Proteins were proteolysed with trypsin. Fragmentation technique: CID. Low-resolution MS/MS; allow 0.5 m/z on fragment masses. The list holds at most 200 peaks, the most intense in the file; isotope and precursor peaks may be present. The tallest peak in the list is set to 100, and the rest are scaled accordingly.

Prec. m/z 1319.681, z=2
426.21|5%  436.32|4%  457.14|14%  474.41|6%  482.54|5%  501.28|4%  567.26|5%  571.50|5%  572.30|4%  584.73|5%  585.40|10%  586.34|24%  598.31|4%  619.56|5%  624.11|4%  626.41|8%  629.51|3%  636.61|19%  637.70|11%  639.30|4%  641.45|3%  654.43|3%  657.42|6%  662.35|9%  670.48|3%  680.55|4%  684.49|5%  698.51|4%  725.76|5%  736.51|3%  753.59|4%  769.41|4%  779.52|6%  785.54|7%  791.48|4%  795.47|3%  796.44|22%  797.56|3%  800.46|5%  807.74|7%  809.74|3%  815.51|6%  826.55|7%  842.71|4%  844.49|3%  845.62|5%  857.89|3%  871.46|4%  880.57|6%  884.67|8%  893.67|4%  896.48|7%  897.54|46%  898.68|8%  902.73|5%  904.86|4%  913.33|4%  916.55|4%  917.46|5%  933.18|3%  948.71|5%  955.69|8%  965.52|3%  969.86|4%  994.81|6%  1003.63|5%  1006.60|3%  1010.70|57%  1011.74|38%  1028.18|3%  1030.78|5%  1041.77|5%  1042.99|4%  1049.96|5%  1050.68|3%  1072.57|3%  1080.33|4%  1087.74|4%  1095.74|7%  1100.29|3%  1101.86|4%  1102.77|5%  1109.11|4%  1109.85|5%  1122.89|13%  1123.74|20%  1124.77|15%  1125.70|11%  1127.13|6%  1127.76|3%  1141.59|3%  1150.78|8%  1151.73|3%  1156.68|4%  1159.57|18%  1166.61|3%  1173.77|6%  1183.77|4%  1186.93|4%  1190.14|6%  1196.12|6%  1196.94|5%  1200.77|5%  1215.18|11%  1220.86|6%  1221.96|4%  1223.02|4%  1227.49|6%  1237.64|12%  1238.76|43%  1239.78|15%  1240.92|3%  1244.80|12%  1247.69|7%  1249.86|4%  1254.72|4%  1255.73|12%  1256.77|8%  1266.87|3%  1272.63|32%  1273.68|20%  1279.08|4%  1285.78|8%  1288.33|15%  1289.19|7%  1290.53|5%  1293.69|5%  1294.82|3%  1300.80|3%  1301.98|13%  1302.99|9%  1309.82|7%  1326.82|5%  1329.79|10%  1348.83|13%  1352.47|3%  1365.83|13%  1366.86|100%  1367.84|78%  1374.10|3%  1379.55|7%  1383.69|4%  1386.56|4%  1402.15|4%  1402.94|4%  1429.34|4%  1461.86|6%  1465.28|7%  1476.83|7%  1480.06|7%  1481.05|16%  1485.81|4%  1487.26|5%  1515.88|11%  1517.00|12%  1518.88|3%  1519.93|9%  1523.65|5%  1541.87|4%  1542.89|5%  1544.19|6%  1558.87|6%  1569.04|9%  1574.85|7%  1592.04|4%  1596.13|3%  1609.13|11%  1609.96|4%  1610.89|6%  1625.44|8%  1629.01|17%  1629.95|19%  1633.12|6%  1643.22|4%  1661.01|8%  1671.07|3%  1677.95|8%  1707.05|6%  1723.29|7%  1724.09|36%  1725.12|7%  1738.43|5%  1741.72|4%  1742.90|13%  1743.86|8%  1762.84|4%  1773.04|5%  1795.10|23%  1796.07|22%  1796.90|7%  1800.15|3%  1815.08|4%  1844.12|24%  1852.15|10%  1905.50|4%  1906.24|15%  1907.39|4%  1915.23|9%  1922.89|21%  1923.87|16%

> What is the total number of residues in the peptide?
A total of 24 residues.

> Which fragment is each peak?
636.61 (y6), 796.44 (y7), 897.54 (y8), 1010.70 (y9), 1123.74 (y10), 1238.76 (y11), 1309.82 (y12), 1366.86 (y13), 1609.13 (y15), 1724.09 (y16), 1795.10 (y17), 1922.89 (y18), 844.49 (b7), 1159.57 (b10), 1272.63 (b11), 1329.79 (b12), 1515.88 (b14), 1629.01 (b15), 1348.83 (y13-18), 1461.86 (y14-18), 585.40 (b5-18), 586.34 (b5-17), 698.51 (b6-18), 826.55 (b7-18), 1141.59 (b10-18), 1254.72 (b11-18), 1255.73 (b11-17), 1610.89 (b15-18), 1244.80 (a11), 797.56 (y7 13C), 1011.74 (y9 13C), 1124.77 (y10 13C), 1239.78 (y11 13C), 1256.77 (b11-17 13C), 1273.68 (b11 13C), 1367.84 (y13 13C), 1517.00 (b14 13C), 1609.96 (y15 13C), 1629.95 (b15 13C), 1796.07 (y17 13C), 1923.87 (y18 13C)

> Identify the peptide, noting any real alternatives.
1. ELFNVIQADEIGADIITC(cam)PADVVK(+8) (99%)